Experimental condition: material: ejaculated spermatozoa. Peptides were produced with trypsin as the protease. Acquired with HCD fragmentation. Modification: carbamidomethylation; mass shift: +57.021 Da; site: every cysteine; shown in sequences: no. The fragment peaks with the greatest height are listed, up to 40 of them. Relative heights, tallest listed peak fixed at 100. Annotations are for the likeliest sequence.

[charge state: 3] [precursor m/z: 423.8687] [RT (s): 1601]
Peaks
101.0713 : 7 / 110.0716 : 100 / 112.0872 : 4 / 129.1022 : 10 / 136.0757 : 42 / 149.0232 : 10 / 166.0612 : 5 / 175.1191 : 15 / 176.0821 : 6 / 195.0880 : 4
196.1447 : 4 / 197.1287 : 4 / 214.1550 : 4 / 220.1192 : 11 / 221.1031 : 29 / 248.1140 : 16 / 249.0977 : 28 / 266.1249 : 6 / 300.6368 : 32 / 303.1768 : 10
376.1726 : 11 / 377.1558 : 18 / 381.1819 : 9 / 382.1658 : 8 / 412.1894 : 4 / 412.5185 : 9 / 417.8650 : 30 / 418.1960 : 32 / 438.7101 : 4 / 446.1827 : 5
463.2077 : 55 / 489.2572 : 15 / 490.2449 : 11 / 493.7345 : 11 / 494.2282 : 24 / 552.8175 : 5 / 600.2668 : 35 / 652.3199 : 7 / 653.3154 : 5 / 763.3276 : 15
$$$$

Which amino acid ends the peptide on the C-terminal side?
That is arginine (R).

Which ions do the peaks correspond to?
175.1191 [y1 +R] | 303.1768 [y2 +Q] | 463.2077 [y3 +C] | 600.2668 [y4 +H] | 300.6368 [y4++] | 763.3276 [y5 +Y] | 382.1658 [y5++] | 438.7101 [y6++ +L] | 381.1819 [y8+++ +HQ] | 266.1249 [b2 +QH] | 446.1827 [y3-NH3] | 494.2282 [y7-NH3++] | 248.1140 [b2-H2O] | 249.0977 [b2-NH3] | 376.1726 [b3-H2O] | 377.1558 [b3-NH3] | 489.2572 [b4-H2O] | 490.2449 [b4-NH3] | 652.3199 [b5-H2O] | 101.0713 [a1] | 417.8650 [prec-H2O+++] | 418.1960 [prec-NH3+++] | 110.0716 [immonium H] | 112.0872 [immonium R-NH3] | 136.0757 [immonium Y]

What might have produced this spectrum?
QHQLYHCQR
Confidence: 0.99